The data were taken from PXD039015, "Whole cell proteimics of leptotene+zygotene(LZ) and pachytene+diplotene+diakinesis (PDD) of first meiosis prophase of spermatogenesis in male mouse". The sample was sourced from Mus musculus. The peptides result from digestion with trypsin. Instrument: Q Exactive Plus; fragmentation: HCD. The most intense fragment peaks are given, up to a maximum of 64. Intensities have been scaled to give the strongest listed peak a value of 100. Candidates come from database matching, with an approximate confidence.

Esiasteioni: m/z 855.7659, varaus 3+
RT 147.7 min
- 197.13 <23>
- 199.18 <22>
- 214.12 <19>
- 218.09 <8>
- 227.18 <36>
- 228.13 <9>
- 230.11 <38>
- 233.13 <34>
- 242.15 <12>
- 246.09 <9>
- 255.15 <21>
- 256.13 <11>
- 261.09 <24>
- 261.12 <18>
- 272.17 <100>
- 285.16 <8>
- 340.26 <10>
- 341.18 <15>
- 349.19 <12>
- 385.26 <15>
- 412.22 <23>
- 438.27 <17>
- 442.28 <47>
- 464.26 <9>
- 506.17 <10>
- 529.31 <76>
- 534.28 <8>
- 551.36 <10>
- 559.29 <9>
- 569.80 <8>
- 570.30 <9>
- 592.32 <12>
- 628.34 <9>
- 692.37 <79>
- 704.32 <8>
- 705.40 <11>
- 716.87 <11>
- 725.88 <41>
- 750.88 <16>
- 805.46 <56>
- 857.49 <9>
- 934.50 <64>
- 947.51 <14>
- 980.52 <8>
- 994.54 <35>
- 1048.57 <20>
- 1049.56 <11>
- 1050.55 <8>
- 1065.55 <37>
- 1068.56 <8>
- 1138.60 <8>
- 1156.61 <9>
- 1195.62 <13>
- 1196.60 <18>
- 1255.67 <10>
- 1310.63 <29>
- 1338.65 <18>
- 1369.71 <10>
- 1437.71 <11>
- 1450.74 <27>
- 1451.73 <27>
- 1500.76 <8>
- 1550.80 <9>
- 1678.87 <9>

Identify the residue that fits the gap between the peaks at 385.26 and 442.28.
Between the peaks lies a gap of 57.02, matching glycine (G), for which the residue mass is 57.02.

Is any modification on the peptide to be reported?
None.

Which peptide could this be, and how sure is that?
  LLLNGWETASAVNMMELYSGLPR - 99%

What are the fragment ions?
a2+ at 199.18; internal-VN at 214.12; internal-NM-CO at 218.09; b2+ at 227.18; internal-LN at 228.13; internal-ASA at 230.11; internal-NM at 246.09; y2-NH3+ at 255.15; internal-ME at 261.09; y2+ at 272.17; internal-LNG at 285.16; b3+ at 340.26; y3+ at 385.26; y4+ at 442.28; internal-NMME at 506.17; y5+ at 529.31; y6+ at 692.37; y7+ at 805.46; y8+ at 934.50; b9-H2O+ at 980.52; y9+ at 1065.55; b11-H2O+ at 1138.60; b11+ at 1156.61; y10+ at 1196.60; b12+ at 1255.67; y11+ at 1310.63; b13+ at 1369.71; b14+ at 1500.76

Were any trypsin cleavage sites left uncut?
There are none.

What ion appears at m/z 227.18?
mz=227.18; ion=b2+; description=the first 2 residues (LL), charge 1+

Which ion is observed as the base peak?
m/z 272.17 is y2+: the last 2 residues (PR), charge 1+.